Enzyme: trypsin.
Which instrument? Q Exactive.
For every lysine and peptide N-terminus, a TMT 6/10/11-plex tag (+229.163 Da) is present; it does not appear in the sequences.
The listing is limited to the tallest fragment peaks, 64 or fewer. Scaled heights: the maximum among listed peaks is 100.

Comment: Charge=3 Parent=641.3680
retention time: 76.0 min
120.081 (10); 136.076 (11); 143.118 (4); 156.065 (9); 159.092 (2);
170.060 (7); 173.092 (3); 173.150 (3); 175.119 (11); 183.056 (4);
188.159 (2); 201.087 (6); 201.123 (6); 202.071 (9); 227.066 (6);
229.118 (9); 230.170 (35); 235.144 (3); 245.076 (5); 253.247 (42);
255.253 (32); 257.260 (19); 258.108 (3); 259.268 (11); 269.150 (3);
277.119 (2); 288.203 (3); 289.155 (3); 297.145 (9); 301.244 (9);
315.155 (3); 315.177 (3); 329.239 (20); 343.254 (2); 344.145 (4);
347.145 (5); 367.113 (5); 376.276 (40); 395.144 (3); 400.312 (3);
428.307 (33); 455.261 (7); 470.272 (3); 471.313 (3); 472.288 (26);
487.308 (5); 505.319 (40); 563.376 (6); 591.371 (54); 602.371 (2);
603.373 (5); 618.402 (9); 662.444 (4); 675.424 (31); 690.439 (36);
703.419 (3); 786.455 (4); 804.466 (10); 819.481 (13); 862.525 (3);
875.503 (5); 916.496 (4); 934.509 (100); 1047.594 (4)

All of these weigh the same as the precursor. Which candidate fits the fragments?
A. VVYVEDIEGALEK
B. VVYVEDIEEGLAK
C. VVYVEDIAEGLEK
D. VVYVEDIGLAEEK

Best fit: C

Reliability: 0.99
Peak labels:
376.276 → y1
505.319 → y2
618.402 → y3
675.424 → y4
804.466 → y5
875.503 → y6
329.239 → b1
428.307 → b2
591.371 → b3
690.439 → b4
819.481 → b5
934.509 → b6
1047.594 → b7
487.308 → y2-H2O
786.455 → y5-H2O
916.496 → b6-H2O
301.244 → a1
400.312 → a2
563.376 → a3
662.444 → a4
173.092 → internal-AE-CO
201.087 → internal-AE
201.123 → internal-VE-CO
227.066 → internal-ED-H2O
229.118 → internal-VE
245.076 → internal-ED
258.108 → internal-AEG
344.145 → internal-VED
136.076 → immonium Y
230.170 → tag ion